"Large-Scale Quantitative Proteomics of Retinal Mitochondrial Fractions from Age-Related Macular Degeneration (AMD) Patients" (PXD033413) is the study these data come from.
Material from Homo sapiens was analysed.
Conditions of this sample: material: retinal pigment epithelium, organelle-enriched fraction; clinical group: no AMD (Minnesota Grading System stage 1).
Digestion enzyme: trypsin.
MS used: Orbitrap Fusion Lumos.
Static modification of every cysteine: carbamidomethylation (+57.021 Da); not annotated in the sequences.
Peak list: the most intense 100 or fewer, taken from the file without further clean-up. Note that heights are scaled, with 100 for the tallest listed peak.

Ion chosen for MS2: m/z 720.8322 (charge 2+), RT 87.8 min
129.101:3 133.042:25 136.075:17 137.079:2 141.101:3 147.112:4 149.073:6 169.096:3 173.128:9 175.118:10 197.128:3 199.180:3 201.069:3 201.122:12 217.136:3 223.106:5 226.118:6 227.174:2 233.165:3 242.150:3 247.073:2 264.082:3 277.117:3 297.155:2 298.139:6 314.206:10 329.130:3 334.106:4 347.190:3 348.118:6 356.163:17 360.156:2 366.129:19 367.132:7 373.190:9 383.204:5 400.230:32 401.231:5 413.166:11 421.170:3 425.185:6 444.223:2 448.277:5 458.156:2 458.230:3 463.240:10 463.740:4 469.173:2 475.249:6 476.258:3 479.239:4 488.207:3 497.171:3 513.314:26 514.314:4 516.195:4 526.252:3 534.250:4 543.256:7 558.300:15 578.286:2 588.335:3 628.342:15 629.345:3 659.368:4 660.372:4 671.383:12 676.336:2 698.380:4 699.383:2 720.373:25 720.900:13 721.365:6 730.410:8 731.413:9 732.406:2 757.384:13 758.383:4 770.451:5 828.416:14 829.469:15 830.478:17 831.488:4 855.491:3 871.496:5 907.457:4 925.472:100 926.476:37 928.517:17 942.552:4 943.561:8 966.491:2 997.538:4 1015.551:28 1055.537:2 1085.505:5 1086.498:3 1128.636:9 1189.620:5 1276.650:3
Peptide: (pyro)-QLMCPAEDLPQR
P(correct): 0.99
Could also be: none found
Modifications: cyclisation to pyroglutamate on the N-terminus; Formula: C60H97N17O20S2; Precursor mass error: -2.7 ppm; Backbone bonds with an ion: 8 of 11; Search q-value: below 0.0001; Taxon: Homo sapiens; Precursor neutral mass: 1439.650 Da
Interpreted peaks:
- 925.472: y8
- 926.476: y8 13C
- 400.230: y3
- 513.314: y4
- 133.042: immonium C(cam)
- 356.163: b3
- 628.342: y5
- 828.416: y7
- 757.384: y6
- 413.166: int. PAED
- 463.240: y8^2
- 175.118: y1
- 543.256: y9^2
- 298.139: int. PAE
- 401.231: y3 13C
- 383.204: y3-NH3
- 1085.505: y9
- 463.740: y8^2 13C
- 514.314: y4 13C
- 758.383: y6 13C
- 516.195: b4
- 534.250: y9-H2O^2
- 907.457: y8-H2O
- 629.345: y5 13C
- 526.252: int. PAEDL
- 329.130: int. CPA
- 197.128: a2
Apparently also in the isolation window: SIILSGTVLPSAQR (2+), giving b2 201.122, b3 314.206, y5 558.300, y6 671.383, y7 770.451, y8 871.496, y9 928.517, y10 1015.551, y11 1128.636